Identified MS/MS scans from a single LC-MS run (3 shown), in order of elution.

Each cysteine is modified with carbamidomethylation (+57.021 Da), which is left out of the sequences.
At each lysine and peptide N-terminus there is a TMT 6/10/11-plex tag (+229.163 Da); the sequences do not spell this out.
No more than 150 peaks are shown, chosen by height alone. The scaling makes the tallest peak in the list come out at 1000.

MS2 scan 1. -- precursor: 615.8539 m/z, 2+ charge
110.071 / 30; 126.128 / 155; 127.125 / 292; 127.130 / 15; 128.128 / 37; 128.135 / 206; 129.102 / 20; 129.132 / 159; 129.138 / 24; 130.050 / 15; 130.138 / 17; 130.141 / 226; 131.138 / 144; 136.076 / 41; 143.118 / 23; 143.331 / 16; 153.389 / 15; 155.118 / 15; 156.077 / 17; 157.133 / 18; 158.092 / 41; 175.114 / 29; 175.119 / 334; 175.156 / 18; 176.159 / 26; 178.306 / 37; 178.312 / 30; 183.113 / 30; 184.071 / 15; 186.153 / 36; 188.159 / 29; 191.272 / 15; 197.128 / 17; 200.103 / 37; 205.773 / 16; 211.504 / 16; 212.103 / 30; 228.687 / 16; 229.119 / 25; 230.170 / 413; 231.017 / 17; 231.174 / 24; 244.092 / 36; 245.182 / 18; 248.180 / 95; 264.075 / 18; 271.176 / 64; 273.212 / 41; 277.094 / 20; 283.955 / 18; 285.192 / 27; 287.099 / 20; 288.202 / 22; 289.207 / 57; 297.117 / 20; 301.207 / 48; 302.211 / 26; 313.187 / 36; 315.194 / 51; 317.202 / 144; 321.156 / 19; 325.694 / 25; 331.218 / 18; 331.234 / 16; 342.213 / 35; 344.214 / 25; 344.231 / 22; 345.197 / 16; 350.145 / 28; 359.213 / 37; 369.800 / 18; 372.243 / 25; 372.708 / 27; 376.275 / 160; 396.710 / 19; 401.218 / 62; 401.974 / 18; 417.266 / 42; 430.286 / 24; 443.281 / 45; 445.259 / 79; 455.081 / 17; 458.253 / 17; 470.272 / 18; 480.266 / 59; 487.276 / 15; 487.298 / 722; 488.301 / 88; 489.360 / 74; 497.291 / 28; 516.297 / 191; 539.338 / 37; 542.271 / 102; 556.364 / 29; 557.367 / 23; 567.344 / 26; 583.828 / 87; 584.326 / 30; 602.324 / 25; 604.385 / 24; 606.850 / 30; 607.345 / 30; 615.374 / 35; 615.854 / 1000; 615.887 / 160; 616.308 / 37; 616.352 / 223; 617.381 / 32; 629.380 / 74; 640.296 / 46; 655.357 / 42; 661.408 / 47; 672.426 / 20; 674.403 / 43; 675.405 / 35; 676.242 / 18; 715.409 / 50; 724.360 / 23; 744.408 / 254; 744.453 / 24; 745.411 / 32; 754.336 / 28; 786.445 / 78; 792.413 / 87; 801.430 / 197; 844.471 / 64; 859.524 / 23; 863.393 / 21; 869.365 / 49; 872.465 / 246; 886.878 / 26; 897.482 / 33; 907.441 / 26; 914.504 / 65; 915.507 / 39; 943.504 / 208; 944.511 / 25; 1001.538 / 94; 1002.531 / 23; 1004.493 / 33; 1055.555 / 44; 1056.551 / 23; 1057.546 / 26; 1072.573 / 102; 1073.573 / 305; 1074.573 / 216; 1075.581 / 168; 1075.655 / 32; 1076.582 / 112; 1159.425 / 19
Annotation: 175.12 y1+, 288.20 y2+, 487.30 y5+, 602.32 y6+, 715.41 y7+, 786.45 y8+, 914.50 y9+, 317.20 b1+, 445.26 b2+, 516.30 b3+, 629.38 b4+, 744.41 b5+, 801.43 b6+, 872.47 b7+, 943.50 b8+, 158.09 y1-NH3+, 271.18 y2-NH3+, 342.21 y3-NH3+, 470.27 y5-NH3+, 897.48 y9-NH3+, 289.21 a1+, 417.27 a2+, 844.47 a7+, 915.51 a8+, 606.85 precursor-H2O++, 607.35 precursor-NH3++, 615.85 precursor++, 200.10 internal QA, 229.12 internal LD, 244.09 internal DGA, 313.19 internal QAL, 230.17 tag ion, 126.13 tag reporter, 127.13 tag reporter, 127.13 tag reporter, 128.13 tag reporter, 128.14 tag reporter, 129.13 tag reporter, 129.14 tag reporter, 130.14 tag reporter, 130.14 tag reporter, 131.14 tag reporter, 231.17 tag ion M+1, 488.30 y5+ M+1, 616.35 precursor++ M+1, 745.41 b5+ M+1, 944.51 b8+ M+1
Potential peptides:
* SQALDGAAIR | near certain
Calculated monoisotopic mass: 1229.6931 Da

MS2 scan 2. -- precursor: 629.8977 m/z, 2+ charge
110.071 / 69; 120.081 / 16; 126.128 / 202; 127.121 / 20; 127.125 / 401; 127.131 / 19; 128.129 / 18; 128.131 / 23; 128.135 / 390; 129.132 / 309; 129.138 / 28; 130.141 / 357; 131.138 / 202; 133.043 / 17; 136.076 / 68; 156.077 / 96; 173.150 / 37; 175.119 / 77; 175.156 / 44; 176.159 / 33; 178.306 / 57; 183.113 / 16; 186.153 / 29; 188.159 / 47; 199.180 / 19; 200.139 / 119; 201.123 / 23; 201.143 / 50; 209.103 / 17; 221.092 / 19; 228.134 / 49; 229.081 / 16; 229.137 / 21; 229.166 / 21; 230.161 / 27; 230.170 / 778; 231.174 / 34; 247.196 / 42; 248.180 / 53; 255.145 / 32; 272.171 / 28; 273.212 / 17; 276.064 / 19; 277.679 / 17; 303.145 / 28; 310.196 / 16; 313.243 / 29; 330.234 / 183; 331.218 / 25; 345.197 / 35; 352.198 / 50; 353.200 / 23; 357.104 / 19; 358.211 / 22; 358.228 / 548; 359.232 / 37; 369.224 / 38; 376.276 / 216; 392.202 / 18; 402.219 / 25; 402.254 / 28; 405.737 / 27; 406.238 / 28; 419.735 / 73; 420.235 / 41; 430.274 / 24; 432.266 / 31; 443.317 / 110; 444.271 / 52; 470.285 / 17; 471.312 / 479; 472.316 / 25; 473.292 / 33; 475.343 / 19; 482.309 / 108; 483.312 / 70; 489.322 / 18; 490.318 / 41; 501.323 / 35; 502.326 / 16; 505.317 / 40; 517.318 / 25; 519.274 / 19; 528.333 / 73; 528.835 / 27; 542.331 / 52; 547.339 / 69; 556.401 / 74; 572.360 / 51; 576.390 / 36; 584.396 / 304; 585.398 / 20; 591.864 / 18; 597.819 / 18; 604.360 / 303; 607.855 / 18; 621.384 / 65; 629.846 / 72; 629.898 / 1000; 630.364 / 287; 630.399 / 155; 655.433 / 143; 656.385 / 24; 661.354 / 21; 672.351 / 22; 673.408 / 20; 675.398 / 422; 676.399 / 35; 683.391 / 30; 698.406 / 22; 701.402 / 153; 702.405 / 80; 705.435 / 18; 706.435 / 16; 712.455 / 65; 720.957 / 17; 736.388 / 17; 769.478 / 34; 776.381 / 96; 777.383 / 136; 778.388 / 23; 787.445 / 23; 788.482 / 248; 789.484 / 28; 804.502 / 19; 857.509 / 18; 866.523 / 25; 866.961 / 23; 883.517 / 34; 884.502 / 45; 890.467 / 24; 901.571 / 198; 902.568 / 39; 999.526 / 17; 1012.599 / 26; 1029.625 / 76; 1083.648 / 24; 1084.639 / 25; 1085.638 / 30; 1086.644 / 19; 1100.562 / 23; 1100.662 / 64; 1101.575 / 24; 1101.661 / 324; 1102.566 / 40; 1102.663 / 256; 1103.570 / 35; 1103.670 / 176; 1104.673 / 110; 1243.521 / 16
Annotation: 376.28 y1+, 490.32 y2+, 547.34 y3+, 604.36 y4+, 675.40 y5+, 788.48 y6+, 901.57 y7+, 358.23 b1+, 471.31 b2+, 584.40 b3+, 655.43 b4+, 712.46 b5+, 769.48 b6+, 883.52 b7+, 473.29 y2-NH3+, 330.23 a1+, 443.32 a2+, 556.40 a3+, 621.38 precursor-NH3++, 629.90 precursor++, 230.17 tag ion, 126.13 tag reporter, 127.12 tag reporter, 127.13 tag reporter, 127.13 tag reporter, 128.13 tag reporter, 128.13 tag reporter, 128.14 tag reporter, 129.13 tag reporter, 129.14 tag reporter, 130.14 tag reporter, 131.14 tag reporter, 231.17 tag ion M+1, 359.23 b1+ M+1, 472.32 b2+ M+1, 585.40 b3+ M+1, 630.40 precursor++ M+1, 676.40 y5+ M+1, 789.48 y6+ M+1, 902.57 y7+ M+1
Potential peptides:
* QLIAGGNK | near certain
Calculated monoisotopic mass: 1257.7811 Da

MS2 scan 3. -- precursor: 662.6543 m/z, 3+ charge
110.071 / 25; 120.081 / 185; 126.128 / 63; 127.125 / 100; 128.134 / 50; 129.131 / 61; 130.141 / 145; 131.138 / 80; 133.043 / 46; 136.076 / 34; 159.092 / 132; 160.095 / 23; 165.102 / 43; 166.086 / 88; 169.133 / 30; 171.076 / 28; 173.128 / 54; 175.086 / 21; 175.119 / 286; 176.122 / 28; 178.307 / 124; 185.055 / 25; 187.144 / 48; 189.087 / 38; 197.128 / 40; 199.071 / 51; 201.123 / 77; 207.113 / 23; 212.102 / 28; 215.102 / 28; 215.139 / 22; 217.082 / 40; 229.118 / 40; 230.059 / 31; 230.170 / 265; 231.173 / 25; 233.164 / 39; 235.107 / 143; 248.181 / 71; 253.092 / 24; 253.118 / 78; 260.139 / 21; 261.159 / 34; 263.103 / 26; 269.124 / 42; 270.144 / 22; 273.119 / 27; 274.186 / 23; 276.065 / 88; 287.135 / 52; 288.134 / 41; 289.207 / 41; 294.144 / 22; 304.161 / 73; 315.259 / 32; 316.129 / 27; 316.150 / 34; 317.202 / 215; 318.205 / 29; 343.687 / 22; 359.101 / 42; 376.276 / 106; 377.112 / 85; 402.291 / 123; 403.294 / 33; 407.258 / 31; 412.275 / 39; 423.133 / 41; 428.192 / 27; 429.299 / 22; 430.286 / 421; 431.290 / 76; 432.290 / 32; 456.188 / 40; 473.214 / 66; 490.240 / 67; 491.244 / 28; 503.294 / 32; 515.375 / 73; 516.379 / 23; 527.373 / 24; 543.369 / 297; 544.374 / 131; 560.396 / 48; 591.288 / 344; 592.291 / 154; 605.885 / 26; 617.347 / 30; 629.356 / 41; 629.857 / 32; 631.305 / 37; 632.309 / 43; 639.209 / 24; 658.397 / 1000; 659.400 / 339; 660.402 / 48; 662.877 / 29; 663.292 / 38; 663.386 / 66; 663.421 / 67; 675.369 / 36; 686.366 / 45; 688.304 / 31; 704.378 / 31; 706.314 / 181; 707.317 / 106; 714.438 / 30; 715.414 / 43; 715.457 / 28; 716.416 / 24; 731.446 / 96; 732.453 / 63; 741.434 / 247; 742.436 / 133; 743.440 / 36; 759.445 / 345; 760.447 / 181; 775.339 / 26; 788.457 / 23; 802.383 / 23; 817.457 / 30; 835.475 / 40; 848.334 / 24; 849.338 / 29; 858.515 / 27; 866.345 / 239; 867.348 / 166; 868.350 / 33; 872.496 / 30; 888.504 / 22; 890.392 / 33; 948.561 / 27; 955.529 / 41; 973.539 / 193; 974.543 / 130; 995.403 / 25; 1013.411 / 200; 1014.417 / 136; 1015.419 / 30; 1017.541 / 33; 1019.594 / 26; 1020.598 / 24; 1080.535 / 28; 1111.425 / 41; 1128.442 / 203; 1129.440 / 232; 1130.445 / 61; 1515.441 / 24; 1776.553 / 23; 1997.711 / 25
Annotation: 175.12 y1+, 304.16 y2+, 490.24 y3+, 591.29 y4+, 706.31 y5+, 866.35 y6+, 1013.41 y7+, 1128.44 y8+, 317.20 b1+, 430.29 b2+, 543.37 b3+, 658.40 b4+, 759.45 b5+, 858.52 b6+, 973.54 b7+, 287.14 y2-NH3+, 473.21 y3-NH3+, 688.30 y5-H2O+, 848.33 y6-H2O+, 995.40 y7-H2O+, 412.28 b2-H2O+, 741.43 b5-H2O+, 955.53 b7-H2O+, 289.21 a1+, 402.29 a2+, 515.38 a3+, 731.45 a5+, 173.13 internal TV-CO, 189.09 internal DT-CO, 199.07 internal DT-H2O, 201.12 internal TV, 215.10 internal VD, 217.08 internal DT, 229.12 internal LD, 235.11 internal DF-CO, 260.14 internal TW-CO, 263.10 internal DF, 276.07 internal CD, 288.13 internal TW, 316.13 internal WE, 316.15 internal DTV, 359.10 internal CDT-H2O, 377.11 internal CDT, 423.13 internal DFC, 120.08 imm. F, 133.04 imm. C(cam), 159.09 imm. W, 230.17 tag ion, 126.13 tag reporter, 127.13 tag reporter, 128.13 tag reporter, 129.13 tag reporter, 130.14 tag reporter, 131.14 tag reporter, 160.10 imm. W M+1, 176.12 y1+ M+1, 231.17 tag ion M+1, 318.21 b1+ M+1, 403.29 a2+ M+1, 431.29 b2+ M+1, 432.29 b2+ M+2, 491.24 y3+ M+1, 516.38 a3+ M+1, 544.37 b3+ M+1, 592.29 y4+ M+1, 659.40 b4+ M+1, 660.40 b4+ M+2, 707.32 y5+ M+1, 732.45 a5+ M+1, 742.44 b5-H2O+ M+1, 743.44 b5-H2O+ M+2, 760.45 b5+ M+1, 867.35 y6+ M+1, 868.35 y6+ M+2, 974.54 b7+ M+1, 1014.42 y7+ M+1, 1015.42 y7+ M+2, 1129.44 y8+ M+1, 1130.45 y8+ M+2
Potential peptides:
* SLLDTVDFCDTWER | near certain
Calculated monoisotopic mass: 1984.9403 Da

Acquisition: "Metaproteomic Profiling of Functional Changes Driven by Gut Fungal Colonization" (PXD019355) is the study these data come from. Organism: Mus musculus. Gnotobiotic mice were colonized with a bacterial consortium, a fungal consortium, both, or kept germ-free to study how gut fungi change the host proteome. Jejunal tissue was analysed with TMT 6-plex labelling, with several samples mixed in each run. Recorded for this sample: material: jejunal tissue. Digested with trypsin. Setup: Orbitrap Fusion Lumos, HCD.